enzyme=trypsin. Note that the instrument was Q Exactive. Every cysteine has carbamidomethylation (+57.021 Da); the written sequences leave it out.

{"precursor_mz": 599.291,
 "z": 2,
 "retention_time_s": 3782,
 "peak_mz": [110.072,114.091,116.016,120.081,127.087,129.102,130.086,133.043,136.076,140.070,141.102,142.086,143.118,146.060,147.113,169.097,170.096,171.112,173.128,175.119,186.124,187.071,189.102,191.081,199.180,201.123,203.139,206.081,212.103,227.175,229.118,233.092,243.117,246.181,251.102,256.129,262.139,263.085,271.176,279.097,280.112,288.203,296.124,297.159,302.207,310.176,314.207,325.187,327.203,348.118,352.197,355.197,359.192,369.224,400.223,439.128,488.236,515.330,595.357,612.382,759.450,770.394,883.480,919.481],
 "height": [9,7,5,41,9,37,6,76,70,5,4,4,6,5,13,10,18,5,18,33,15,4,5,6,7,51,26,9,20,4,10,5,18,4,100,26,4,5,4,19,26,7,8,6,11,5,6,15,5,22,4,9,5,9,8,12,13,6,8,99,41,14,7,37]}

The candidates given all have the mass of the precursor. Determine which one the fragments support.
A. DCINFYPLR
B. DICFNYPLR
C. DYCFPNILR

Candidate C, DYCFPNILR.

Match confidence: 0.99
Identified fragments: 120.081: imm(F), 133.043: imm(C(cam)), 136.076: imm(Y), 175.119: y1, 199.180: IL-CO internal, 212.103: PN internal, 227.175: IL internal, 251.102: a2, 271.176: y2-NH3, 279.097: b2, 288.203: y2, 325.187: PNI internal, 439.128: b3, 515.330: y4, 595.357: y5-NH3, 612.382: y5, 759.450: y6, 919.481: y7